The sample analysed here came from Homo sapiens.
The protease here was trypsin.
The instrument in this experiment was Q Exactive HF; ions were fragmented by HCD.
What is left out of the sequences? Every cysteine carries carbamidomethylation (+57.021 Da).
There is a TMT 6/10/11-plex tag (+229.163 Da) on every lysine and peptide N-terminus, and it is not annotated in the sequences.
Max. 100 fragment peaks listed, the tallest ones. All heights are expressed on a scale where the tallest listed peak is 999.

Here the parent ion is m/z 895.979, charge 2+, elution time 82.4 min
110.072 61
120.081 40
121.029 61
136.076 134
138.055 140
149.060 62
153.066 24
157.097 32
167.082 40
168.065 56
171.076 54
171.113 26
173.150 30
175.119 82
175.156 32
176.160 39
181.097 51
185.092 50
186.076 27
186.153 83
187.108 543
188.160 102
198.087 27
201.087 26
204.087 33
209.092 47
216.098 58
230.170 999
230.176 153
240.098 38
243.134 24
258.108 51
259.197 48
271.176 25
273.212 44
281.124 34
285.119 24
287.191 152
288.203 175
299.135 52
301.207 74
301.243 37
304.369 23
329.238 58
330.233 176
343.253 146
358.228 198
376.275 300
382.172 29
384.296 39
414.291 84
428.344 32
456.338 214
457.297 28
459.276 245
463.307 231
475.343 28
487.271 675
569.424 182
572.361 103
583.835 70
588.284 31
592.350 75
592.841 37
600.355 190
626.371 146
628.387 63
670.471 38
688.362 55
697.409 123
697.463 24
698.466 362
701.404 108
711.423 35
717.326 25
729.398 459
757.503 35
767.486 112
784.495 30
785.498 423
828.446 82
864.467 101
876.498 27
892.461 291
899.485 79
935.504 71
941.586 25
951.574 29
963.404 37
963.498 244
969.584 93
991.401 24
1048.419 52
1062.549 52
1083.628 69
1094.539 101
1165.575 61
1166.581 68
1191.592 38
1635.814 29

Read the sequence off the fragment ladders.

Precursor m/z 895.979 at 2+ works out to 1789.943 Da neutral mass.

y ladder (C-terminus first), start = water + proton (19.018):
y1 376.275: +357.257 = K(+229.16)
y2 463.307: +87.032 = S
y3 626.371: +163.064 = Y
y4 697.409: +71.038 = A
y5 828.446: +131.037 = M
y6 899.485: +71.039 = A
y7 1062.549: +163.064 = Y
y8 1191.592: +129.043 = E
The last y ion falls 599.36 short of MH+, which corresponds to a gap, left open

Reading from the N-terminal end, the b series starts at a proton (1.007):
b1 287.191: +286.184 = G with the terminal +229.16
b2 358.228: +71.037 = A
b3 487.271: +129.043 = E
b4 600.355: +113.084 = L/I
b5 729.398: +129.043 = E
b6 892.461: +163.063 = Y
b7 963.498: +71.037 = A
b8 1094.539: +131.041 = M
b9 1165.575: +71.036 = A
Gap from the last b ion to MH+ - H2O: 607.37 = a gap, left open

The peptide that matches is GAEIEYAMAYSK, with a calculated mass of 1789.933 Da. Note that the steps do not separate L from I.

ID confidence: almost certain, 99%
What each peak is:
Y immonium	136.076
cleaved tag	230.170
a1	259.197
b1	287.191
a2	330.233
b2	358.228
y1	376.275
a3	459.276
y2	463.307
b3	487.271
a4	572.361
b4	600.355
y3	626.371
y4	697.409
a5	701.404
b5	729.398
y5	828.446
a6	864.467
b6	892.461
y6	899.485
a7	935.504
b7	963.498
y7	1062.549
b8	1094.539
b9	1165.575
b9+i	1166.581
y8	1191.592